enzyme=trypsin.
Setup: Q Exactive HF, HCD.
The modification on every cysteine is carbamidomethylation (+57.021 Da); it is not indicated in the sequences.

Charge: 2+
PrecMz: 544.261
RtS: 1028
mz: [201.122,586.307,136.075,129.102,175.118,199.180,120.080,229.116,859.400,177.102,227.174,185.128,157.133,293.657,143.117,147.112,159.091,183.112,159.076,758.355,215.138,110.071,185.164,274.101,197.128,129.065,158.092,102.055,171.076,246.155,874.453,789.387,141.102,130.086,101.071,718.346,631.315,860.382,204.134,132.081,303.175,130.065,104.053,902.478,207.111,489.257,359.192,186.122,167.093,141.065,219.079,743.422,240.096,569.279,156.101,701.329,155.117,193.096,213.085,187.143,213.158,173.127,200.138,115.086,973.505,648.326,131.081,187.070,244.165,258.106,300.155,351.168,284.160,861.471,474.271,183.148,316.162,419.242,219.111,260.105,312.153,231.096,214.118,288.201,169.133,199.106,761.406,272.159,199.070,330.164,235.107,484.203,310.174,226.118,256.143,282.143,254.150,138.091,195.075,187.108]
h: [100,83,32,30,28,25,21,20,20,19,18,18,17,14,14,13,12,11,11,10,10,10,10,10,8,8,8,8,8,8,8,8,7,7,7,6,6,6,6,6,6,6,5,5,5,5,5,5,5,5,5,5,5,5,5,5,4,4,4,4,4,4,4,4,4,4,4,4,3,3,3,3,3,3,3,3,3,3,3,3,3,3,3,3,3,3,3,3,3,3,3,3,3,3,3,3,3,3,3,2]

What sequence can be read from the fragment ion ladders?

With m/z 544.261 and charge 2+, the precursor has a neutral mass of 1086.507 Da.

From the C-terminus, the y series, with water plus one proton (19.018) as its origin:
y1 175.118: +156.100 = R
y2 246.155: +71.037 = A
y3 303.175: +57.020 = G
y4 489.257: +186.082 = W
y5 586.307: +97.050 = P
y6 701.329: +115.022 = D
y7 758.355: +57.026 = G
y8 859.400: +101.045 = T
From the final y ion to the whole peptide (MH+): 228.11 = tentatively D + L/I, or E + V, order unknown

b ladder, read from the N-terminal end, beginning with a proton (1.007):
b2 229.116: +228.109 = tentatively D + L/I, or E + V, or M + P, order unknown
b3 330.164: +101.048 = T

Together the steps give <gap 228.109>TGDPWGAR, with each open stretch written as its mass.

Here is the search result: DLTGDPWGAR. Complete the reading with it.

228.109: DL, 228.111 by calculation
Its calculated mass is 1086.509 Da, and the precursor gives 1086.507.

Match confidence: confident
Annotation: a2 at 201.122; y5 at 586.307; y1 at 175.118; b2 at 229.116; y8 at 859.400; y5^2 at 293.657; imm(W) at 159.091; y7 at 758.355; internal-TGD at 274.101; y1-NH3 at 158.092; y2 at 246.155; y3 at 303.175; y4 at 489.257; y5-NH3 at 569.279; y6 at 701.329; y6^2 at 351.168; b3-H2O at 312.153; internal-LTG at 272.159; b3 at 330.164; b5-H2O at 484.203; internal-LTG-H2O at 254.150